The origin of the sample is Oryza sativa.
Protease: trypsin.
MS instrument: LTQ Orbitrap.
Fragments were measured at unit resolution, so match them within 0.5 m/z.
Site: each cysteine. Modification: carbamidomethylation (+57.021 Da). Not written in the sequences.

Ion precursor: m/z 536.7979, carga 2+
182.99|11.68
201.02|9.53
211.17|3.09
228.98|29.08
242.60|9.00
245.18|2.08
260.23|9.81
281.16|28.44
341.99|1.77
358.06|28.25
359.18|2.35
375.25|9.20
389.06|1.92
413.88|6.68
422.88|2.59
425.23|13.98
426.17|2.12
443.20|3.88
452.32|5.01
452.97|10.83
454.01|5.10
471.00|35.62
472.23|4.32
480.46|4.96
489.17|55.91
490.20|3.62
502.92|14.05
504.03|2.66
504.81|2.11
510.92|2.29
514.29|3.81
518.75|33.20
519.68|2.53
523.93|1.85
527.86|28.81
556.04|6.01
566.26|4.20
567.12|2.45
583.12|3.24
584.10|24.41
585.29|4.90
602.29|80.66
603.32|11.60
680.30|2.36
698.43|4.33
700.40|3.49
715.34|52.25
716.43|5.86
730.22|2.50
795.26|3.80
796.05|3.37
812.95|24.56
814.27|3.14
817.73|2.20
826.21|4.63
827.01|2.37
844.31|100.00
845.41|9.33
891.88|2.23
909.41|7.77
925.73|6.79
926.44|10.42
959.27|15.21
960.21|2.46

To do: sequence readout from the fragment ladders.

Precursor m/z = 536.7979, charge = 2+, neutral mass = 1071.581 Da.

y ladder as read from the C-terminus, with water plus a proton (19.018) as the base:
y2 260.23: +241.21 = a gap that may be K/Q + L/I (this step gives no order)
y3 375.25: +115.02 = D
y4 489.17: +113.92 = N
y5 602.29: +113.12 = L/I
y6 715.34: +113.05 = L/I
y7 844.31: +128.97 = E
y8 959.27: +114.96 = D
Gap between the last y ion and the whole peptide (MH+): 113.32 = L/I

b series, read from the N-terminus, beginning at a proton (1.007):
b2 228.98: +227.97 = a gap that may be D + L/I, or E + V, or M + P, or N + N (this step gives no order)
b3 358.06: +129.08 = E
b4 471.00: +112.94 = L/I
b5 584.10: +113.10 = L/I
b(n) 926.44: +342.34 = a gap that may be R + W (this step gives no order)
End of the b ladder to MH+ - H2O: 128.14 = K/Q

Joining the ladders at b 926.44 and y 260.23: 113.07 = L/I

Match = LDELLNDLK, mass (calc.) = 1071.581 Da. Telling L from I or K from Q takes more than these masses.

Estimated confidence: 0.99
Assignments: 260.23 y2, 375.25 y3, 489.17 y4, 245.18 y4^2, 602.29 y5, 715.34 y6, 844.31 y7, 959.27 y8, 228.98 b2, 358.06 b3, 471.00 b4, 584.10 b5, 926.44 b8, 452.97 b4-18, 566.26 b5-18, 680.30 b6-18, 795.26 b7-18, 909.41 b8-17, 201.02 a2, 443.20 a4, 527.86 precursor-18^2, 359.18 b3 isotope, 490.20 y4 isotope, 603.32 y5 isotope, 716.43 y6 isotope, 845.41 y7 isotope, 960.21 y8 isotope